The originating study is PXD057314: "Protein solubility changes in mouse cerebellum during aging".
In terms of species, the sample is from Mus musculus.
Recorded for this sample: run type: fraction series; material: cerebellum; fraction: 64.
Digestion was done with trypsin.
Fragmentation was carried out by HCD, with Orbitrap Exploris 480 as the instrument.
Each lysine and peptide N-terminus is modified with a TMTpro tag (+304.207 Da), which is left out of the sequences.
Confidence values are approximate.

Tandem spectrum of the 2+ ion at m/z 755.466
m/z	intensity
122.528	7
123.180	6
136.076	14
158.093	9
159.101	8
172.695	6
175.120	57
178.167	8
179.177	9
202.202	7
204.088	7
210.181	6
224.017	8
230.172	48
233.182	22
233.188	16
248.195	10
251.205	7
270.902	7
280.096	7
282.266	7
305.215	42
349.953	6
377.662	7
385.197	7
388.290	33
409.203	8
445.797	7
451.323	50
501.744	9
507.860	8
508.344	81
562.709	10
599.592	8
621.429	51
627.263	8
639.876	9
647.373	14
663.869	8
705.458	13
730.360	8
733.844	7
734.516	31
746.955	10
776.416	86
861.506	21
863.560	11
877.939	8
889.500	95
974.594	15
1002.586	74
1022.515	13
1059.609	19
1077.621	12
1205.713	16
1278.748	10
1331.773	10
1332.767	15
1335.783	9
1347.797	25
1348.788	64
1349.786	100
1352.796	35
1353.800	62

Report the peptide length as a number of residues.
Peptide length = 8 residues.

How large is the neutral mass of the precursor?
1508.917 Da = 2 × (m/z − 1.00728).

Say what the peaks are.
451.32 [y1+ +K] | 508.34 [y2+ +G] | 621.43 [y3+ +L] | 734.52 [y4+ +L] | 863.56 [y5+ +E] | 647.37 [b3+ +LND] | 776.42 [b4+ +E] | 889.50 [b5+ +L] | 1002.59 [b6+ +L] | 1059.61 [b7+ +G] | 861.51 [a5+] | 974.59 [a6+] | 746.96 [parent-NH3++] | 305.22 [intact tag]

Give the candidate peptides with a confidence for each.
#1 LNDELLGK [strong]

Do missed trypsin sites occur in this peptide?
No missed cleavages.

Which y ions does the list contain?
y1, y2, y3, y4 and y5.

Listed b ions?
b3, b4, b5, b6 and b7.